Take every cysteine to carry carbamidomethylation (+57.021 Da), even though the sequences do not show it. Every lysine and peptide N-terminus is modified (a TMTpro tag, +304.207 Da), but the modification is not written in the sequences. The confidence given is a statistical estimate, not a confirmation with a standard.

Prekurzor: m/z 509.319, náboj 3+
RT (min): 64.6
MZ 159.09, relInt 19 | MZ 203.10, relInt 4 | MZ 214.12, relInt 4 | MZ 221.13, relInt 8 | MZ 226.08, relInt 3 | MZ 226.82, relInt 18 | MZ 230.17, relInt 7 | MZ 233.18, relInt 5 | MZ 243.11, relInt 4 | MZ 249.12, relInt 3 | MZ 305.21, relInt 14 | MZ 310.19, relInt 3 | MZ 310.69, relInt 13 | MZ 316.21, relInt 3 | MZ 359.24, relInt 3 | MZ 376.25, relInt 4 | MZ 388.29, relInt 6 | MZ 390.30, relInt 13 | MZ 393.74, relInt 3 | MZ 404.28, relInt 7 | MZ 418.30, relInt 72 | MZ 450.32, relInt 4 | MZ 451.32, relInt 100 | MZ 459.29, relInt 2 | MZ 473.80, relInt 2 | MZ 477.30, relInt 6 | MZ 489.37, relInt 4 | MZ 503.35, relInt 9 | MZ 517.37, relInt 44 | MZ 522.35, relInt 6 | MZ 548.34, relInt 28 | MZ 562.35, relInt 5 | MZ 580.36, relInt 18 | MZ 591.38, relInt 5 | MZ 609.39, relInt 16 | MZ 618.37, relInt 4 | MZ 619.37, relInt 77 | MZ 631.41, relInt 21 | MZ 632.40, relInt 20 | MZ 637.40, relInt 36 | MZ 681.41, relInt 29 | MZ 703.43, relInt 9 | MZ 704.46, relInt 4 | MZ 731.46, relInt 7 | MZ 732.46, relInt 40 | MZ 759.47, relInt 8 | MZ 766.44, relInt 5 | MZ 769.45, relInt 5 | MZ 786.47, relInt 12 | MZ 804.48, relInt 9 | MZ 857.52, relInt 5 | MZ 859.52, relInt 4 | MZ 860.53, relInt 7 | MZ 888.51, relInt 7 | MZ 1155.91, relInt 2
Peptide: ATAALLTEK [65%]; else ATAALITEK [35%]
Mass alone cannot separate the I and L versions.
Observed mass: 1524.935 Da
Peak assignments, assuming the first:
451.32 → y1
580.36 → y2
681.41 → y3
376.25 → b1
477.30 → b2
548.34 → b3
619.37 → b4
732.46 → b5
562.35 → y2-H2O
459.29 → b2-H2O
591.38 → a4
704.46 → a5
305.21 → cleaved tag
Apparently also in the isolation window: LVNQEWK (3+), giving b2 517.37, b3 631.41, y2 637.40, b4 759.47, y3 766.44, b5 888.51

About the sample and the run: The digest was prepared with trypsin. Acquired on Orbitrap Fusion Lumos.